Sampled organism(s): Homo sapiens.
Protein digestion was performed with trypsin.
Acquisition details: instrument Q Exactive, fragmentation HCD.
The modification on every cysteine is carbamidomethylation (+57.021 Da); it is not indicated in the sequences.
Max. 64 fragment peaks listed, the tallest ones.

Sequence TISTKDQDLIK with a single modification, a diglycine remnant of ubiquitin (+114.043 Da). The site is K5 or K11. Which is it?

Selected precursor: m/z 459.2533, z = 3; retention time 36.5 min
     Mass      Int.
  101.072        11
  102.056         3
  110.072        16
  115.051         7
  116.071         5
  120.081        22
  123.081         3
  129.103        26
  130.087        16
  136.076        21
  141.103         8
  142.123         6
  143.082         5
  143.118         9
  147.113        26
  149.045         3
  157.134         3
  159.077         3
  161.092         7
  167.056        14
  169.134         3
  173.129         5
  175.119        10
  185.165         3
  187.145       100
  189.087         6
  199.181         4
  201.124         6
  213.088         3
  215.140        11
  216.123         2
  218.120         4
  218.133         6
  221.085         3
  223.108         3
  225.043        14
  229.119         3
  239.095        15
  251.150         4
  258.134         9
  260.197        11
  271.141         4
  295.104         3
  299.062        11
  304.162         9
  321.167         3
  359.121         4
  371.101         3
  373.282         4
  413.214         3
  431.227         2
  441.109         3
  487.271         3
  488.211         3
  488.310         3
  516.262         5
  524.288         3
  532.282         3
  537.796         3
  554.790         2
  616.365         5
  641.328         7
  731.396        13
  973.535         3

Site assignment: K5 (TISTK[+114.0429]DQDLIK). Putting the modification on K5 matches y1 at 147.113, y2 at 260.197 and y6 at 731.396; putting it on K11 does not.

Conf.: almost certain
Ion assignments:
imm Q	101.072
y1-H2O	129.103
y1-NH3	130.087
y1	147.113
y3++	187.145
b2	215.140
y2	260.197
DQD internal	359.121
y3	373.282
STK[+114.0429]-H2O internal	413.214
STK[+114.0429] internal	431.227
y7++	487.271
y4	488.310
y8++	537.796
y5	616.365
y6	731.396
y7	973.535